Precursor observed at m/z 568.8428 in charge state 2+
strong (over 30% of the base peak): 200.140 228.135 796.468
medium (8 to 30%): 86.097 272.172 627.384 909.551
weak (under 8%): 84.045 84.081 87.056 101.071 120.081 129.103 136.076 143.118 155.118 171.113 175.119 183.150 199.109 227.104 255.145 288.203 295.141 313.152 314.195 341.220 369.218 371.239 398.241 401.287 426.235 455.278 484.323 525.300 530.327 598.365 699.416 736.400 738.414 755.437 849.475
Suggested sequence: [+57.0215]-GLLPTNIVPR
Confidence: moderate, 65%
Not ruled out: n/a
Peak identities: 175.119 [y1], 272.172 [y2], 371.239 [y3], 484.323 [y4], 598.365 [y5], 699.416 [y6], 796.468 [y7], 909.551 [y8], 455.278 [y8(2+)], 228.135 [b2], 341.220 [b3], 255.145 [y2-NH3], 87.056 [a1], 200.140 [a2], 171.113 [internal-PT-CO], 199.109 [internal-PT], 295.141 [internal-PTN-H2O], 313.152 [internal-PTN], 426.235 [internal-LPTN], 525.300 [internal-PTNIV], 86.097 [imm L/I]

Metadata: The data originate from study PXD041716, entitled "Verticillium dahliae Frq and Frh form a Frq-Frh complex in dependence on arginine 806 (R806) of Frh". Biological source: Verticillium dahliae JR2. Recorded for this sample: strain: JR2; material: mycelium; medium: simulated xylem medium; time: 2 days; extract: GFP pull-down eluate. Enzyme: trypsin. Spectra from Q Exactive HF. Where isotope peaks gave a fragment's charge, it was converted to its singly charged m/z.